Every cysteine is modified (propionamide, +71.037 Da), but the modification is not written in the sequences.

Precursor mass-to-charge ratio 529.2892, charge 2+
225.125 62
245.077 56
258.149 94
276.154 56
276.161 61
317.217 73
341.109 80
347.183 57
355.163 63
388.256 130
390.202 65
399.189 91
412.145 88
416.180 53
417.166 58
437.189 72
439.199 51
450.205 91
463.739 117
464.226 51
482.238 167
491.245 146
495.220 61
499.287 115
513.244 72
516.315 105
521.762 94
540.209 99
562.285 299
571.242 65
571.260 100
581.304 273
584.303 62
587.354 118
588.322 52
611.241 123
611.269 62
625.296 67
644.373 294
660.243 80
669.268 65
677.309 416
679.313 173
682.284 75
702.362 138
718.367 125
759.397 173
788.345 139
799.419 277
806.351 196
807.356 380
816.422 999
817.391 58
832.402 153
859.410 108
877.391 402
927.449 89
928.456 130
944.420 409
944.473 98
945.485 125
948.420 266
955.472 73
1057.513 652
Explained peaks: 317.217: y3; 388.256: y4; 516.315: y5; 587.354: y6; 644.373: y7; 759.397: y8; 816.422: y9; 944.473: y10; 499.287: y5-NH3; 927.449: y10-NH3; 463.739: y10-H2O++; 464.226: y10-NH3++; 225.125: b2-NH3
Leading candidate: IQGDGAQAAVK
Reliability: near certain, 99%
Modified residues: none
Chemical formula: C44H76N14O16
Calculated mass: 1056.5564 Da
Precursor error: +7.1 ppm
Share of listed intensity explained: 25%
Bond coverage: 8 of 10
Neutral mass: 1056.564 Da
Order not shown by the fragments: A9-K11

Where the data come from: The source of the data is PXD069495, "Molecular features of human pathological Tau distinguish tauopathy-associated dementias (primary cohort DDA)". Species of origin: Homo sapiens. The sample: material: cerebral cortex; clinical group: chronic traumatic encephalopathy; extract: sarkosyl-insoluble fraction. The protein sample was treated with trypsin for digestion. For these measurements the instrument was timsTOF Pro.